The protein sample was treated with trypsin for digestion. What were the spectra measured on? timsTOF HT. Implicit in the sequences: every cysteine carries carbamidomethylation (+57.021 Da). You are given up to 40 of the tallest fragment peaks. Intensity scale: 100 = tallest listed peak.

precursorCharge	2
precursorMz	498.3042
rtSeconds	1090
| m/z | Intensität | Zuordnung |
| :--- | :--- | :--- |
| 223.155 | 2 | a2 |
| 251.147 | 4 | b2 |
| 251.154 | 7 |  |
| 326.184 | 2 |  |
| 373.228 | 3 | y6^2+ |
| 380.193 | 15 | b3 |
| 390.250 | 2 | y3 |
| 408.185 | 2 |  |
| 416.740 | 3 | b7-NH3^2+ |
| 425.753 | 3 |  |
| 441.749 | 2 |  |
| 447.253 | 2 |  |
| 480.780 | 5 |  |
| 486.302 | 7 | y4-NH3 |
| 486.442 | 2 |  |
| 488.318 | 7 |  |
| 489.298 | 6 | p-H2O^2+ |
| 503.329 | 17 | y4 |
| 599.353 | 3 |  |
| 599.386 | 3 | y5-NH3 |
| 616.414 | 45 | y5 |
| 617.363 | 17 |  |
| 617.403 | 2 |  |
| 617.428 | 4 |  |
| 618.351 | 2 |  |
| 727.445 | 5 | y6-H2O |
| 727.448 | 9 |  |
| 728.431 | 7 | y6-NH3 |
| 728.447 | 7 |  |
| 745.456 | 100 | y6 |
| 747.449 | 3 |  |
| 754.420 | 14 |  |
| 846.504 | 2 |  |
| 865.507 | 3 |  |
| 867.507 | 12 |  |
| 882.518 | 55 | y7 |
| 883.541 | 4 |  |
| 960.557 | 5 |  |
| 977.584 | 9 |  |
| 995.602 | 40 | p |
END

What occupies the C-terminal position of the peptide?
K (lysine).

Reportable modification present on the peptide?
No.

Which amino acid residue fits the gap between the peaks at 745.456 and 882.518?
Delta = 137.062; match: histidine (H) (residue mass 137.059).

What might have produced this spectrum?
LHEIISRK (near certain, 99%)

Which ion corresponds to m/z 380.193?
m/z 380.193, ion b3, the first 3 residues (LHE), charge 1+.

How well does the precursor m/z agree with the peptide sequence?
Since the calculated m/z is 498.3035, the error works out to +1.5 ppm.

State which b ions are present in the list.
b2 and b3.